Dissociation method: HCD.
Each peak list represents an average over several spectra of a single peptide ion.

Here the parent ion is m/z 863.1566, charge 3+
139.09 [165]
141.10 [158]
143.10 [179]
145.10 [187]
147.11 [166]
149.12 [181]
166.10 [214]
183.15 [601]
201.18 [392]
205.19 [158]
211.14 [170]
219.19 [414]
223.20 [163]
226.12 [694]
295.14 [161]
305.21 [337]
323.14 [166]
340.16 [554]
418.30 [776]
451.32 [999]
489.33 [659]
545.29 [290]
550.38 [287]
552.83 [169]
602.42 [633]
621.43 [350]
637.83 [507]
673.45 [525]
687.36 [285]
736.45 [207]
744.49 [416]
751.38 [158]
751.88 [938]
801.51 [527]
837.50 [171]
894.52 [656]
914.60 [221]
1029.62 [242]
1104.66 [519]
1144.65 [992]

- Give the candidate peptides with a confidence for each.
  (+304.21)-IAIAAGIDDPQNPIGTDAVK(+304.21) - very high, 99%

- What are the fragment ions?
  451.32 is y1+ +K(+304.21); 550.38 is y2+ +V; 621.43 is y3+ +A; 736.45 is y4+ +D; 837.50 is y5+ +T; 894.52 is y6+ +G; 1104.66 is y8+ +PI; 552.83 is y8++; 418.30 is b1+ +(+304.21)-I; 489.33 is b2+ +A; 602.42 is b3+ +I; 673.45 is b4+ +A; 744.49 is b5+ +A; 801.51 is b6+ +G; 914.60 is b7+ +I; 1029.62 is b8+ +D; 1144.65 is b9+ +D; 183.15 is PI-CO internal; 211.14 is PI internal; 226.12 is PQ internal; 340.16 is PQN internal; 305.21 is tag ion

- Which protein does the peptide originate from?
  PEP-dependent dihydroxyacetone kinase, phosphoryl donor subunit DhaM (dhaM, P37349), residues 32 to 51.